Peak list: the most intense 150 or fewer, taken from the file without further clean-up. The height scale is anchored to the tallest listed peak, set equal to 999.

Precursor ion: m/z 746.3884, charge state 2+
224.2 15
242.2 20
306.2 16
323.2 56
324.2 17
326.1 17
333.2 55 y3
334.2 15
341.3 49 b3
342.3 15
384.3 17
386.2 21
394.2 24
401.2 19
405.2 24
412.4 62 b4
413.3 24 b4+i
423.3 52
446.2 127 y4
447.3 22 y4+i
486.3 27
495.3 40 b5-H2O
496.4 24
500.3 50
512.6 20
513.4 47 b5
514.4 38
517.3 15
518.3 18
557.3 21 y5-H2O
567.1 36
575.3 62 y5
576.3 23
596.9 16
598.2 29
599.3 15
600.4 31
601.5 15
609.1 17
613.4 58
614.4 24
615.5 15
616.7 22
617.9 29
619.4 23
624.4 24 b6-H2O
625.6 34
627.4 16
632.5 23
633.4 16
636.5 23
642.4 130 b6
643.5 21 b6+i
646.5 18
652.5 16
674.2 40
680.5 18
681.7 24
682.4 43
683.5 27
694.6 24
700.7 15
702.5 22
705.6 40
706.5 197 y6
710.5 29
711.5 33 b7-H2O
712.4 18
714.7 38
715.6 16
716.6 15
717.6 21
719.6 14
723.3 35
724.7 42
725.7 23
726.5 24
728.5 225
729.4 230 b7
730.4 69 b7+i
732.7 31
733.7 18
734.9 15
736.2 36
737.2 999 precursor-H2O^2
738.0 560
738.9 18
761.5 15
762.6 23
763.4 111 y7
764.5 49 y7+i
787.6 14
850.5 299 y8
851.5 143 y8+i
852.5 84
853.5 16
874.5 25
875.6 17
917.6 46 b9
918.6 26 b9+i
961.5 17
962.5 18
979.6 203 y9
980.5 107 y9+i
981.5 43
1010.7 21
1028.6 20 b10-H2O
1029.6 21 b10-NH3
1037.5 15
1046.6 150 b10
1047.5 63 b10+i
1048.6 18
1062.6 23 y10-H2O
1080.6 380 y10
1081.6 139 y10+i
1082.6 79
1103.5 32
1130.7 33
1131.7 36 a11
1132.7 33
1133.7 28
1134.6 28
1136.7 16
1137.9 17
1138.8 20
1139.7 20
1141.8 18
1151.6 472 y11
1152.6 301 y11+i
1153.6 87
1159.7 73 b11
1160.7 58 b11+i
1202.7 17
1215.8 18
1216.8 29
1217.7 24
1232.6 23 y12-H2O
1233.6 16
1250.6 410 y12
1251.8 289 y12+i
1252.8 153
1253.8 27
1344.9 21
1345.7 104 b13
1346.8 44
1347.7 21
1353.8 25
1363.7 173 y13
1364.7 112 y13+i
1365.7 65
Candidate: KLVATESGMELGEK (confidence 99%)
Mods: none
Chemical formula: C63H110N16O23S
Precursor error: -1.9 ppm
Explained intensity: 62%
Cleavages seen: 12 of 13
Measured neutral mass: 1490.762 Da
Residues whose order the peaks leave open: G12-E13

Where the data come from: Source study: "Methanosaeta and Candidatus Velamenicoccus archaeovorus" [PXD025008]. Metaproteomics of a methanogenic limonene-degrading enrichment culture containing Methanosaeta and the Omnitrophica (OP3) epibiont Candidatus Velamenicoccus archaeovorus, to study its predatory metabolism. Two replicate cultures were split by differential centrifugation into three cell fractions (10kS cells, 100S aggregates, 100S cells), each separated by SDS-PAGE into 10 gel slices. Sample details: run type: fraction series; organism: Methanosaeta and Candidatus Velamenicoccus archaeovorus (enrichment culture); material: cells; medium: methanogenic medium with limonene as carbon source; fraction: gel slice 10. The protease used was trypsin. The peptide ions were fragmented by CID; the mass spectrometer was LTQ Orbitrap Velos. Expect fragment mass errors of up to 0.5 m/z.